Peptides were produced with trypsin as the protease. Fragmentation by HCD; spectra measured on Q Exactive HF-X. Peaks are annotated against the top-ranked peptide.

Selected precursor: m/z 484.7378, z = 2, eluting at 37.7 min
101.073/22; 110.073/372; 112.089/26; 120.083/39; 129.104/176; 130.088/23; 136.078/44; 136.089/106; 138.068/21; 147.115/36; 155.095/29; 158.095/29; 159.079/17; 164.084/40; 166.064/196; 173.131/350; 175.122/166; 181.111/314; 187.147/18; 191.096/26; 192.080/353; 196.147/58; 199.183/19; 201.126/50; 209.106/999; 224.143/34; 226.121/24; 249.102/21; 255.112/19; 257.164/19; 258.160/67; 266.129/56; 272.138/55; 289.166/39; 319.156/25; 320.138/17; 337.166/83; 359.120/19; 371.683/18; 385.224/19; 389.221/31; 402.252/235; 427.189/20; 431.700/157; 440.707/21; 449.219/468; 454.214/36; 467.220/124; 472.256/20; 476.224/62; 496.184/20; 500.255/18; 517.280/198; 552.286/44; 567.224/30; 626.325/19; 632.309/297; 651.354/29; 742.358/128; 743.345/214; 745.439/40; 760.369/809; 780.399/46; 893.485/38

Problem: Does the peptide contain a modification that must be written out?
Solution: None.

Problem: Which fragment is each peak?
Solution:
mz,ion
175.12,y1 +R
289.17,y2 +N
402.25,y3 +I
517.28,y4 +D
632.31,y5 +D
760.37,y6 +Q
449.22,y7 2+ +H
209.11,b2 +AH
337.17,b3 +Q
567.22,b5 +DD
158.10,y1-NH3
272.14,y2-NH3
385.22,y3-NH3
500.26,y4-NH3
742.36,y6-H2O
743.35,y6-NH3
371.68,y6-H2O 2+
440.71,y7-NH3 2+
191.10,b2-H2O
319.16,b3-H2O
320.14,b3-NH3
181.11,a2
476.22,precursor-NH3 2+
266.13,int HQ
496.18,int HQDD
101.07,imm(Q)
110.07,imm(H)
112.09,imm(R-NH3)

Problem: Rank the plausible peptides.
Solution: AHQDDINR (0.99)

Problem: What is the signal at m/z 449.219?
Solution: Assignment for m/z 449.219: y7 2+, i.e. the last 7 residues (HQDDINR), charge 2+.

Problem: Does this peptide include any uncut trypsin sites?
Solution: The peptide contains none.

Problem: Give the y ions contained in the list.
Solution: y1, y2, y3, y4, y5, y6 and y7.